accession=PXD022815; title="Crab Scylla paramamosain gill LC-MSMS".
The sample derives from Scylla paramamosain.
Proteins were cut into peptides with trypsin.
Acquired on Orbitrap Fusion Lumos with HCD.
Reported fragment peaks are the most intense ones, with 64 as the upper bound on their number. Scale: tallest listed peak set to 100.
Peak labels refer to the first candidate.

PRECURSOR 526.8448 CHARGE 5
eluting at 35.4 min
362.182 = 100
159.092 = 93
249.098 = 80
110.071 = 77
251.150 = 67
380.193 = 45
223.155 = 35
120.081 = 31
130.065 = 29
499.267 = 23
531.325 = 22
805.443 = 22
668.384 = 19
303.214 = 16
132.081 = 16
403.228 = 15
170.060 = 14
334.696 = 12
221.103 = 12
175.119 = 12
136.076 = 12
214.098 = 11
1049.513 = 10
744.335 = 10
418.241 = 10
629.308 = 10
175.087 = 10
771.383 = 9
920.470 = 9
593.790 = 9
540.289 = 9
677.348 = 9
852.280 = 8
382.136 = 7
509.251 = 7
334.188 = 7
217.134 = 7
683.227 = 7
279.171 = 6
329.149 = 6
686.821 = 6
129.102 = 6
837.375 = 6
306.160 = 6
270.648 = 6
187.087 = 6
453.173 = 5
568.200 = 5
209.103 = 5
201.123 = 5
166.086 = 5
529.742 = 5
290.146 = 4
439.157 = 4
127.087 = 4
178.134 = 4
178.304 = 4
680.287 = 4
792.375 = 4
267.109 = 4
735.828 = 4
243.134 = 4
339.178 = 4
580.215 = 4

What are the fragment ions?
- y2, 303.21
- y3, 418.24
- y4, 531.33
- y5, 668.38
- y5++, 334.70
- y6, 805.44
- y6++, 403.23
- y7, 920.47
- y8, 1049.51
- y9++, 593.79
- y10++, 629.31
- y11++, 686.82
- y12++, 744.34
- y13++, 837.38
- b2, 251.15
- b3, 380.19
- b6, 771.38
- y1-H2O, 129.10
- y12-NH3++, 735.83
- b3-H2O, 362.18
- b4-H2O, 509.25
- a2, 223.16
- int AH, 209.10
- int LE, 243.13
- int HE-H2O, 249.10
- int HE, 267.11
- int HED, 382.14
- int DDAH, 439.16
- int DAHE, 453.17
- Imm-H, 110.07
- Imm-F, 120.08
- Imm-W, 159.09

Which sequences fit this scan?
HLEFPFWWDDAHEDHHIDRK
How sure: 99%